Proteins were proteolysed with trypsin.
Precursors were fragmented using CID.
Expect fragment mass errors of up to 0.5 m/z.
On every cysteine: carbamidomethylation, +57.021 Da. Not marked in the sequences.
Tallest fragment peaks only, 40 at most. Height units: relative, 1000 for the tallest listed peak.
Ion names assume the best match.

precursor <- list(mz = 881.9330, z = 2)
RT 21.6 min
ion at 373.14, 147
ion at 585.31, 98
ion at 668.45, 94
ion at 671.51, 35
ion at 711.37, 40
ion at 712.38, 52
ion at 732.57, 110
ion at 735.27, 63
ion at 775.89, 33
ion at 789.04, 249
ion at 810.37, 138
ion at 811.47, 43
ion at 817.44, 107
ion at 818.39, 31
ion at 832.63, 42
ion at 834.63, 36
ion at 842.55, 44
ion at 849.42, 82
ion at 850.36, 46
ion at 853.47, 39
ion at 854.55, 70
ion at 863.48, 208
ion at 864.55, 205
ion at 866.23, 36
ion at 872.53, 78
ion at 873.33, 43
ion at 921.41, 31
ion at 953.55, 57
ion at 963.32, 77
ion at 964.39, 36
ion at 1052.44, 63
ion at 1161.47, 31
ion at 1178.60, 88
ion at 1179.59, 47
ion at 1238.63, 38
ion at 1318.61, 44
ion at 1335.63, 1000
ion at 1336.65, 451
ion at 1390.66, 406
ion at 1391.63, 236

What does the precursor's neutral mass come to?
It is 1761.851 Da, since (m/z − 1.00728) × 2 gives that value.

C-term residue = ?
It is lysine (K).

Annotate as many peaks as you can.
373.14 y3; 585.31 y5; 668.45 y12++; 711.37 b7; 732.57 y13++; 789.04 y14++; 810.37 y7; 811.47 y7 M+1; 853.47 y15++; 921.41 y8-NH3; 953.55 b9; 1052.44 y9; 1161.47 b11-NH3; 1178.60 b11; 1179.59 b11 M+1; 1238.63 y11; 1318.61 y12-NH3; 1335.63 y12; 1336.65 y12 M+1; 1390.66 b13; 1391.63 b13 M+1

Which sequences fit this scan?
GELKPGENQPQPDPEK
Conf.: 99%

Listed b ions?
b7, b9, b11 and b13.